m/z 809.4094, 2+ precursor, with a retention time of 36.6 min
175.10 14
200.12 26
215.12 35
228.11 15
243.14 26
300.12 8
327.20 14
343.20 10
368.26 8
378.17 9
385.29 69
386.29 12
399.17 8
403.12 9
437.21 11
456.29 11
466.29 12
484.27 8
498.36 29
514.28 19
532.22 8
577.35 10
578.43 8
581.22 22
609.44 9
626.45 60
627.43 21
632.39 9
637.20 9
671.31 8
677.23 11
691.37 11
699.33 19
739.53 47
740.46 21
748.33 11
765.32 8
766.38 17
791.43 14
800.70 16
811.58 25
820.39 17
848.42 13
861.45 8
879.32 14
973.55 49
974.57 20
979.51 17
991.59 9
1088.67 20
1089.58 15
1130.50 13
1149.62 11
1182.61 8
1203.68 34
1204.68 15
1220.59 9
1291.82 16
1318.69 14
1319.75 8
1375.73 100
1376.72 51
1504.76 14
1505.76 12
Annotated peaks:
- 175.10: y1 +R
- 385.29: y3 +PL
- 498.36: y4 +I
- 626.45: y5 +Q
- 739.53: y6 +I
- 973.55: y8 +YA
- 1088.67: y9 +D
- 1203.68: y10 +D
- 1318.69: y11 +D
- 1375.73: y12 +G
- 1504.76: y13 +E
- 243.14: b2 +IE
- 300.12: b3 +G
- 879.32: b8
- 368.26: y3-NH3
- 609.44: y5-NH3
- 861.45: b8-H2O
- 215.12: a2
- 800.70: precursor-H2O++
- 386.29: y3 isotope
- 627.43: y5 isotope
- 740.46: y6 isotope
- 974.57: y8 isotope
- 1089.58: y9 isotope
- 1204.68: y10 isotope
- 1319.75: y11 isotope
- 1376.72: y12 isotope
- 1505.76: y13 isotope
Match: IEGDDDYAIQIPLR 0.99
Modified residues: none | Calculated monoisotopic mass: 1616.8046 Da | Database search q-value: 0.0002 | Measured neutral mass: 1616.804 Da | Order taken from the database: Y7-A8, P12-L13

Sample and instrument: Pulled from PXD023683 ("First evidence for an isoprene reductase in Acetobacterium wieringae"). Recorded for this sample: organism: enrichment culture (Acetobacterium wieringae and Comamonas sp.); material: cells; medium: H2/bicarbonate minimal medium; treatment: no isoprene; time: 10 days. Digest: trypsin. Which instrument and fragmentation? Orbitrap Fusion Lumos and HCD. MS2 resolution: low (0.5 m/z tolerance).